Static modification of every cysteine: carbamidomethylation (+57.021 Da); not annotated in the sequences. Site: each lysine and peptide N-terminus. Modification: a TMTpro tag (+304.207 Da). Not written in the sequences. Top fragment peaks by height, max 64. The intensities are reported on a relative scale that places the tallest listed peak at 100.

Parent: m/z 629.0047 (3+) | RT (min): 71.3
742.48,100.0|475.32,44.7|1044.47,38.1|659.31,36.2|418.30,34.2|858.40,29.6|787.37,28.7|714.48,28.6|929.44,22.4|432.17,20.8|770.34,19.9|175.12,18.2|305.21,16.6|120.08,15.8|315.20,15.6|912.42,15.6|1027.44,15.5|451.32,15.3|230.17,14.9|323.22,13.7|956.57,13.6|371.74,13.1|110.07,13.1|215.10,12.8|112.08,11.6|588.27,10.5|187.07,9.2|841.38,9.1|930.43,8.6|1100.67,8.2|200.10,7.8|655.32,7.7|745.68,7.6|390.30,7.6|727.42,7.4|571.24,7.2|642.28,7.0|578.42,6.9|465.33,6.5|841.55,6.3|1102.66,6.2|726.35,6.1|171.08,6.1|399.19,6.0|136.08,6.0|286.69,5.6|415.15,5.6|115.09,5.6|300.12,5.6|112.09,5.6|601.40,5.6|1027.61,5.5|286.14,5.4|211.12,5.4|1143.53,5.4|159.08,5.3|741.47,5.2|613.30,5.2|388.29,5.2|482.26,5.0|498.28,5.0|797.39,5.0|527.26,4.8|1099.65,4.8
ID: LGPGLVDAAQARPSDN
Reliability: high, 99%
Mass error: -5.5 ppm | Explained intensity: 69% | Bonds covered: 10 of 15 | Precursor neutral mass: 1883.992 Da | Peptide ends: one end was not made by the enzyme
Peak annotations: 112.09: imm R-NH3, 159.08: int DA-CO, 187.07: int DA, 200.10: int AQ, 215.10: int VD, 286.14: int VDA, 300.12: int PSD, 305.21: cleaved tag, 390.30: a1+, 415.15: y4-NH3+, 418.30: b1+, 432.17: y4+, 475.32: b2+, 482.26: int PGLVD, 571.24: y5-NH3+, 588.27: y5+, 642.28: y6-NH3+, 659.31: y6+, 714.48: a5+, 727.42: b12++, 742.48: b5+, 770.34: y7-NH3+, 787.37: y7+, 841.38: y8-NH3+, 841.55: b6+, 858.40: y8+, 912.42: y9-NH3+, 929.44: y9+, 956.57: b7+, 1027.44: y10-NH3+, 1027.61: b8+, 1044.47: y10+, 1143.53: y11+

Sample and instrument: Taxonomy: Homo sapiens. Proteolysis was carried out with trypsin. Recorded with HCD fragmentation (instrument: Orbitrap Exploris 480).